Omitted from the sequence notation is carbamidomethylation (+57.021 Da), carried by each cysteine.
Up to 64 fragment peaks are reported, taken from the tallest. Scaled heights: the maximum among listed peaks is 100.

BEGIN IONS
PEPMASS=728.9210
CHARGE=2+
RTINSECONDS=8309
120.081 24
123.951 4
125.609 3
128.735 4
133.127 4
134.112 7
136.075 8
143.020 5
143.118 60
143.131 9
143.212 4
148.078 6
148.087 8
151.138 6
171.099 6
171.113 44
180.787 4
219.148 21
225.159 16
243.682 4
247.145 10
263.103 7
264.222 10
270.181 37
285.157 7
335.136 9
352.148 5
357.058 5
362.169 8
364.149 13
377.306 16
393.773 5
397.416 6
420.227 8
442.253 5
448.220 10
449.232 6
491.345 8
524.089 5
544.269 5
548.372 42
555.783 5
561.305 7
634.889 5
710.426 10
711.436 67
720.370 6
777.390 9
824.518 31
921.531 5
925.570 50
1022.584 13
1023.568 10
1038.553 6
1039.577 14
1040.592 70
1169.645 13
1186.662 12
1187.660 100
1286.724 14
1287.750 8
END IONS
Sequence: GLVFDTLYGNLLK[Label:2H(4)] (prob. 99%)
Modifications: a SILAC label on K13; Calculated monoisotopic mass: 1455.8275 Da; Matched intensity: 78%; Cleavages seen: 11 of 12; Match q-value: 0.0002; Protein match: Cytosolic purine 5'-nucleotidase (NT5C2, P49902); Residues: 99-111; Neutral mass: 1455.827 Da; Order taken from the database: G1-L2
Annotated peaks:
| m/z | ion |
|---|---|
| 151.138 | y1+ +K[Label:2H(4)] |
| 264.222 | y2+ +L |
| 377.306 | y3+ +L |
| 491.345 | y4+ +N |
| 548.372 | y5+ +G |
| 711.436 | y6+ +Y |
| 824.518 | y7+ +L |
| 925.570 | y8+ +T |
| 1040.592 | y9+ +D |
| 1187.660 | y10+ +F |
| 1286.724 | y11+ +V |
| 171.113 | b2+ +GL |
| 270.181 | b3+ +V |
| 133.127 | y1-H2O+ |
| 134.112 | y1-NH3+ |
| 1022.584 | y9-H2O+ |
| 1023.568 | y9-NH3+ |
| 1169.645 | y10-H2O+ |
| 143.118 | a2+ |
| 219.148 | int(VF-CO) |
| 247.145 | int(VF) |
| 263.103 | int(FD) |
| 285.157 | int(GNL) |
| 335.136 | int(YGN) |
| 362.169 | int(VFD) |
| 364.149 | int(FDT) |
| 448.220 | int(LYGN) |
| 120.081 | imm F |
| 136.075 | imm Y |

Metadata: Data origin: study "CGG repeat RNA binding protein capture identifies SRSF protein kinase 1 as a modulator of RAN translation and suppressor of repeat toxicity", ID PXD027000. In terms of species, the sample is from Homo sapiens. Sample details: strain: HEK293T; material: cells; extract: FLAG pull-down of PP7-tagged RNA. The digesting enzyme was trypsin. Fragmentation was carried out by HCD, with Orbitrap Fusion as the instrument.